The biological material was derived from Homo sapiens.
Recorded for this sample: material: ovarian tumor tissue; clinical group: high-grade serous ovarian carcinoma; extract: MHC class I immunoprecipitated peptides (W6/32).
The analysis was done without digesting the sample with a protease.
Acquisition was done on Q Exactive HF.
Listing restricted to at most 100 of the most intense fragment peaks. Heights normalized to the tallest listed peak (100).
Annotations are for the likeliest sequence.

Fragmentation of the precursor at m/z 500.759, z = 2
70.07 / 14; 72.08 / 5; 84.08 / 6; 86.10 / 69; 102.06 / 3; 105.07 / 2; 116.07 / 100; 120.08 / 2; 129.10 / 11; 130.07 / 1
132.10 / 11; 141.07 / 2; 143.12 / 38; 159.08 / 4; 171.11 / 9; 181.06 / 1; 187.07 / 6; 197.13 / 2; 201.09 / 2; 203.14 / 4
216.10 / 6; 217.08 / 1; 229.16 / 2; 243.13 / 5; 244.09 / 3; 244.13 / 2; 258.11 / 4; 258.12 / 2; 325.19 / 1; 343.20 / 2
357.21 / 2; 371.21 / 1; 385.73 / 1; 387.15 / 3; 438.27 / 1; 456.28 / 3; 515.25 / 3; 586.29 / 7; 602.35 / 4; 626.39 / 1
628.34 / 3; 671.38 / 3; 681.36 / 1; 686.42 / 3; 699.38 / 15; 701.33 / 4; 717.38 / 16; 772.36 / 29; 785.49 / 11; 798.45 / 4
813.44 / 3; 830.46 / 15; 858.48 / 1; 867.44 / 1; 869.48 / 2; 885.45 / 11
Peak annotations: 70.07 (imm P); 84.08 (imm K-17); 86.10 (imm L/I); 102.06 (imm E); 116.07 (y1); 159.08 (a2); 187.07 (b2); 201.09 (int. EA); 229.16 (y2); 258.11 (b3); 258.12 (b5^2); 371.21 (int. WAI); 387.15 (b4); 515.25 (b5); 701.33 (b6); 772.36 (b7); 867.44 (b8-18); 885.45 (b8)
Matches:
- GEAEKWAIP - very strong, 98%
PTMs: none
Molecular formula: C46H69N11O14
Share of listed intensity explained: 57%
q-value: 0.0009
Protein: Retrotransposon Gag-like protein 6 (RTL6, Q6ICC9)
Position in protein: 146-154
Taxon: Homo sapiens
Neutral mass: 999.503 Da
Order taken from the database: G1-E2
Looks chimeric with: GLIDKVNEL, charge 2, m/z 500.79; its peaks: 132.10 (y1); 171.11 (b2); 602.35 (y5); 626.39 (b6); 717.38 (y6); 830.46 (y7); 869.48 (b8)